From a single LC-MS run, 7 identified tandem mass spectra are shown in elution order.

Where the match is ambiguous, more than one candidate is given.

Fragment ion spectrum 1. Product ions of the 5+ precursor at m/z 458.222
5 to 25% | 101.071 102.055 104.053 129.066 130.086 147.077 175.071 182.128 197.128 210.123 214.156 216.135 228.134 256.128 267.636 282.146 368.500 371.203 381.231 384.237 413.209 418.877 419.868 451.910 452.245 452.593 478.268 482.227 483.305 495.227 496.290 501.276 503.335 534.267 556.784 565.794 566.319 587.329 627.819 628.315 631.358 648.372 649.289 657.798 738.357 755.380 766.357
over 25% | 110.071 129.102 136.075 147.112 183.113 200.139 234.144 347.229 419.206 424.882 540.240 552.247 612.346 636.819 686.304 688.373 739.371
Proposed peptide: SSVPTAGHHHHNNPGGGYMLSK at M+2
Confidence in the match: 0.85
Bonds covered: 6 of 21 | Organism: Homo sapiens
Assignments: imm(Y) 136.075, y_1-H2O 129.102, y_2 234.144, y_1 147.112, y_3 347.229, imm(H) 110.071, b_3-H2O 256.128, y_1-NH3 130.086, y_4 478.268, imm(M) 104.053, b_2 175.071, y_2-H2O 216.135, y_7 755.380, a_2 147.077, internal YMLS 495.227

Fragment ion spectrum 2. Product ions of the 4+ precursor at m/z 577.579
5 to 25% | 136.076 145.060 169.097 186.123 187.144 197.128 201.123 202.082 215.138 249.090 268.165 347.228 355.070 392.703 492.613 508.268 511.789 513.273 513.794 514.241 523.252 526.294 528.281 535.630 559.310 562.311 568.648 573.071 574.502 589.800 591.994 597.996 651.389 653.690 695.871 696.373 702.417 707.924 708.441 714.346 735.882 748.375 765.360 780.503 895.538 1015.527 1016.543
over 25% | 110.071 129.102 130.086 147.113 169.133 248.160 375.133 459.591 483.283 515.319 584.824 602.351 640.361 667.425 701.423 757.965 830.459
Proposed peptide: LRERIQPEEKPVEVSPAVTK at M+2
Confidence in the match: 0.99
Bonds covered: 10 of 19 | Organism: Homo sapiens
Assignments: b_10++ 640.361, y_1-H2O 129.102, y_1 147.113, y_5 515.319, y_8 830.459, y_2 248.160, y_1-NH3 130.086, y_7 701.423, y_6 602.351, b_11+++ 459.591, b_17+++ 653.690, b_12+++ 492.613, y_4-NH3++ 201.123, b_14+++ 568.648, y_10++ 513.794, b_8++ 511.789, b_5-NH3 651.389, b_13+++ 535.630, y_3 347.228, internal PAV 268.165

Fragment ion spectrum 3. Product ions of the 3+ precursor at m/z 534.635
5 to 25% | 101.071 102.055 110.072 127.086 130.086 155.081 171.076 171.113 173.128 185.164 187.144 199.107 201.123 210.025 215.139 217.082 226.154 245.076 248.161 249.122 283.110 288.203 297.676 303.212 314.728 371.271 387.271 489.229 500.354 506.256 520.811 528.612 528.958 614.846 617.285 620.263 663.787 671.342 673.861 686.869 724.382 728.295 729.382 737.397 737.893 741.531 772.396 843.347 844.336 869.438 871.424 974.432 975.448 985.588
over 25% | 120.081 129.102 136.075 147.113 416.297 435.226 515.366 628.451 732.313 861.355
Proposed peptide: KTSGN[Deamidated]QDEILVIRK
Confidence in the match: 0.95
Bonds covered: 12 of 13 | Organism: Homo sapiens
Assignments: y_5 628.451, y_1-H2O 129.102, y_4 515.366, b_8 861.355, y_3 416.297, y_1 147.113, b_7 732.313, y_6 741.531, imm(E) 102.055, y_5++ 314.728, y_1-NH3 130.086, b_9 974.432, p-NH3+++ 528.958, y_13++ isotope 737.893, y_12++ 686.869, y_13++ 737.397, y_8 985.588, imm(Q) 101.071, b_6 617.285, internal DE 245.076, y_2 303.212, b_8-NH3 844.336, b_8-H2O 843.347, internal DE-CO 217.082, b_5 489.229, y_6++ 371.271, y_10++ 614.846

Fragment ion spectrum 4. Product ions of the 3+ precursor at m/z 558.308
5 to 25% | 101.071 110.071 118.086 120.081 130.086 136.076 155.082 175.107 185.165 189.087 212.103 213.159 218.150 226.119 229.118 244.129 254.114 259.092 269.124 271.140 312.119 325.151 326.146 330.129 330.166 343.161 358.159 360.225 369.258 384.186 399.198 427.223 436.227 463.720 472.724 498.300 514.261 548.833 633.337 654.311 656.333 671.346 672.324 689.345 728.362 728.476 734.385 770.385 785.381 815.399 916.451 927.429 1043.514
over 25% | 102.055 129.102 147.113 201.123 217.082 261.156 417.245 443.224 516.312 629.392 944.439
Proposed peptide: QARIDSGSEVIVGVNK at M+1
Confidence in the match: 0.99
Bonds covered: 10 of 15 | Organism: Homo sapiens
Assignments: y_1-H2O 129.102, b_9 944.439, y_5 516.312, y_4 417.245, y_6 629.392, y_2 261.156, imm(E) 102.055, y_1 147.113, b_9-H2O++ 463.720, b_10 1043.514, y_1-NH3 130.086, y_7 728.476, y_2-NH3 244.129, b_9++ 472.724, b_6 671.346, b_8 815.399, internal GVN 271.140, b_6-NH3 654.311, y_3 360.225, a_9 916.451, b_7 728.362, a_1 101.071, b_8-H2O++ 399.198

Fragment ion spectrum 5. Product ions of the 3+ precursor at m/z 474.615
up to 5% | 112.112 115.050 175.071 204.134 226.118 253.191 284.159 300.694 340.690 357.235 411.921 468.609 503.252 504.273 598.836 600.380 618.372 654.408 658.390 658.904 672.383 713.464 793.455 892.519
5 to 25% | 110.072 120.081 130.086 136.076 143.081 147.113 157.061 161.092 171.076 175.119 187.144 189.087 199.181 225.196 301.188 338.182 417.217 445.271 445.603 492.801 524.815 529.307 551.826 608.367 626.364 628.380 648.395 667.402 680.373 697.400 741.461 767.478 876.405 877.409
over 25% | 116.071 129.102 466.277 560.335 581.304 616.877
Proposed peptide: STLARVIVDKYR at M+1
Confidence in the match: 0.99
Bonds covered: 11 of 11 | Organism: Homo sapiens
Assignments: y_10++ 616.877, y_9++ 560.335, y_3 466.277, y_4 581.304, a_2 161.092, b_2 189.087, y_5 680.373, y_11++ 667.402, b_6 628.380, y_1 175.119, imm(Y) 136.076, b_7 741.461, y_2 338.182, y_10-NH3++ 608.367, b_5 529.307, y_11+++ isotope 445.603, y_11+++ 445.271, y_9-NH3++ 551.826, b_2-H2O 171.076, y_8++ 524.815, y_6 793.455, b_3-H2O 284.159, y_7 892.519, y_5++ 340.690, y_11-H2O++ 658.390, a_7 713.464, p-NH3+++ 468.609, a_6 600.380

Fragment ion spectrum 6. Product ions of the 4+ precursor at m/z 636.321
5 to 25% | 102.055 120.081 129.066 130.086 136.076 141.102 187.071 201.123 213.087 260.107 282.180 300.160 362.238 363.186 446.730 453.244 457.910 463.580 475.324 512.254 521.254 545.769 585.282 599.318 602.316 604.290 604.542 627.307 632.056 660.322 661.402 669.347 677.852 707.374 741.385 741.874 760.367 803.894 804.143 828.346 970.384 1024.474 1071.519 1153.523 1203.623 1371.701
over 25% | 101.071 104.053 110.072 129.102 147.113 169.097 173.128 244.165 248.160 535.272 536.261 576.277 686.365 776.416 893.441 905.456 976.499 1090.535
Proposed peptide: QQKPLEGEMQPAINAEDADLSKK at M+2
Confidence in the match: 0.85
Bonds covered: 10 of 22 | Organism: Homo sapiens
Assignments: y_1-H2O 129.102, y_13++ 686.365, y_10 1090.535, internal PA 169.097, y_1 147.113, b_10-H2O++ 576.277, imm(M) 104.053, a_1 101.071, y_8 905.456, y_9 976.499, y_7 776.416, internal LS-CO 173.128, b_8-NH3 893.441, y_1-NH3 130.086, b_10++ 585.282, internal PA-CO 141.102, internal MQ 260.107, imm(E) 102.055, y_14-NH3++ 741.874, b_9++ 521.254, y_11 1203.623, b_6-NH3 707.374, y_4 475.324, internal EG 187.071, internal PAI 282.180, y_10++ 545.769, y_3 362.238, y_13-NH3++ 677.852, internal LS 201.123, b_9-H2O++ 512.254, b_9-NH3 1024.474, y_11++ 602.316, y_13+++ 457.910, y_13 1371.701, b_12-H2O++ 660.322, y_14-H2O++ 741.385, b_8-H2O++ 446.730

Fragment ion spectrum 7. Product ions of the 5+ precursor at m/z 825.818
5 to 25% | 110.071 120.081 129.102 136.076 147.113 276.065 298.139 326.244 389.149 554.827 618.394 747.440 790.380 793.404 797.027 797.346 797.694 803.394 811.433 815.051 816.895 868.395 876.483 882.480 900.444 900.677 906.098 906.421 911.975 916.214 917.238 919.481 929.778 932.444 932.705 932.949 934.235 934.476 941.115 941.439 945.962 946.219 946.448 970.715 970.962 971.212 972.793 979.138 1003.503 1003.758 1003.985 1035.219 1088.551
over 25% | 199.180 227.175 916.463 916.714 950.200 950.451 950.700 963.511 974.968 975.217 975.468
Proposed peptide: LLVAENRLQAVEALC[Carbamidomethyl]SSQHTHMIESNDISEETIRTK at M+2
Confidence in the match: 0.85
Bonds covered: 13 of 35 | Organism: Homo sapiens
Assignments: a_2 199.180, b_2 227.175, y_8 963.511, y_22+++ 868.395, b_3 326.244, y_25+++ 972.793, b_10++ 554.827, y_1-H2O 129.102, y_24+++ 929.778, y_1 147.113, b_17-NH3++ 919.481, y_7 876.483, y_23+++ 906.098, y_5 618.394, y_6 747.440, y_21+++ 815.051, imm(H) 110.071

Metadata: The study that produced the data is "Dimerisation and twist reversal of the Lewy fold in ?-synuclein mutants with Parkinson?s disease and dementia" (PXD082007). The biological source of the sample is Homo sapiens. Sample details: material: brain; extract: sarkosyl-insoluble fraction; clinical group: Parkinson's disease; method: label-free LC-MS/MS, Q Exactive Plus. For digestion, trypsin was used. Peptide fragmentation: HCD.